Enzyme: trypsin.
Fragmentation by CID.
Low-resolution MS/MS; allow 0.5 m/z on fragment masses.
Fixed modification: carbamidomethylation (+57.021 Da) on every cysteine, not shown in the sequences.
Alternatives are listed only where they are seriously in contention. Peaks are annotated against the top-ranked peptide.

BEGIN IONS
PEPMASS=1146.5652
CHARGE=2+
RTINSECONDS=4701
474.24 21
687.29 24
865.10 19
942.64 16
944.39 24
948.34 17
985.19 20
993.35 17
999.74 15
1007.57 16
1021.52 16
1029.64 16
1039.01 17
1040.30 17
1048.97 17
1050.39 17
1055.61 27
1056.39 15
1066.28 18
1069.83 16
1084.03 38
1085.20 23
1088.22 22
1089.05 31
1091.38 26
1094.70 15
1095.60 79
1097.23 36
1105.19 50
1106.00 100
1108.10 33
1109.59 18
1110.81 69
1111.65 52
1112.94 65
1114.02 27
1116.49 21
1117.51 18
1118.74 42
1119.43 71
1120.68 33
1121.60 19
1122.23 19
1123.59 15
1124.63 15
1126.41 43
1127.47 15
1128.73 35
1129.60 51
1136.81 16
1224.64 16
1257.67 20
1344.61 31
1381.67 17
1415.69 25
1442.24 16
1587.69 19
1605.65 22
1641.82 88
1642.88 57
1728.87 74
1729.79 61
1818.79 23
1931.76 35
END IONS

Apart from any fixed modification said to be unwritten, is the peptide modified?
No modification to report.

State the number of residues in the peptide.
20 residues in total.

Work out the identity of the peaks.
474.24 -> y3 +IWR; 687.29 -> y5 +NV; 1129.60 -> y9; 1257.67 -> y10 +Q; 1344.61 -> y11 +S; 1415.69 -> y12 +A; 1641.82 -> y14 +PE; 1728.87 -> y15 +S; 865.10 -> y15^2+; 1007.57 -> y18^2+ +TAI; 948.34 -> b9; 1605.65 -> b15; 1818.79 -> b17 +NV; 1587.69 -> b15-18; 1642.88 -> y14 isotope; 1729.79 -> y15 isotope

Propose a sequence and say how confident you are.
YDTAISPEASQDDLVNVIWR (confidence 0.99)

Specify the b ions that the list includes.
b9, b15 and b17.